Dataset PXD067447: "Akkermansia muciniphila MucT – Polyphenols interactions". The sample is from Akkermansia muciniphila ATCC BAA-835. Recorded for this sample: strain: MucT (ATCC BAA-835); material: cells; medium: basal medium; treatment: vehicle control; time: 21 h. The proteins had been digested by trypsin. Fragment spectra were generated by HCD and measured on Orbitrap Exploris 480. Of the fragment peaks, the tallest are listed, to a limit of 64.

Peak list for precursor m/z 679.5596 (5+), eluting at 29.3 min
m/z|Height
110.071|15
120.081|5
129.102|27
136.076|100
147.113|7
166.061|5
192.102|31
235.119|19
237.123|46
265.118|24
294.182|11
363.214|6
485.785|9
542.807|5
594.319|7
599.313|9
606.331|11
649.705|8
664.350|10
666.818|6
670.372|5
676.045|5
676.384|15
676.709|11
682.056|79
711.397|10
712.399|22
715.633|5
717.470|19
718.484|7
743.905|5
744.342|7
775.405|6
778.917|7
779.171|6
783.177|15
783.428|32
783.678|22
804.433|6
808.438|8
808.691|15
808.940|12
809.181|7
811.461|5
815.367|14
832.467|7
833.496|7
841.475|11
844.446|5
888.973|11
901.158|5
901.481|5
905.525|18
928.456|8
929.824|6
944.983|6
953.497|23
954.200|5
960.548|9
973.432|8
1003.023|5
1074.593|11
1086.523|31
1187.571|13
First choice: YTGTIASGHYAIDPHKIFPIHNGADPVKVFK 90%
Modified residues: none | Precursor error: -1.6 ppm | Matched intensity: 53% | Backbone bonds with an ion: 14 of 30 | Protein: starch synthase (Amuc_1869, B2UN72) | Taxon: Akkermansia muciniphila | Neutral mass: 3392.762 Da
Interpreted peaks:
H immonium 110.071
F immonium 120.081
y1-H2O 129.102
Y immonium 136.076
y1 147.113
int. PH 235.119
a2 237.123
b2 265.118
y2 294.182
int. PHK 363.214
y11++ 606.331
y17+++ 649.705
b13-H2O++ 666.818
y18+++ 682.056
y13++ 711.397
y6 717.470
y15-H2O++ 832.467
y15++ 841.475
y16++ 905.525
y25+++ 929.824
y26+++ 953.497
y9 960.548
y10 1074.593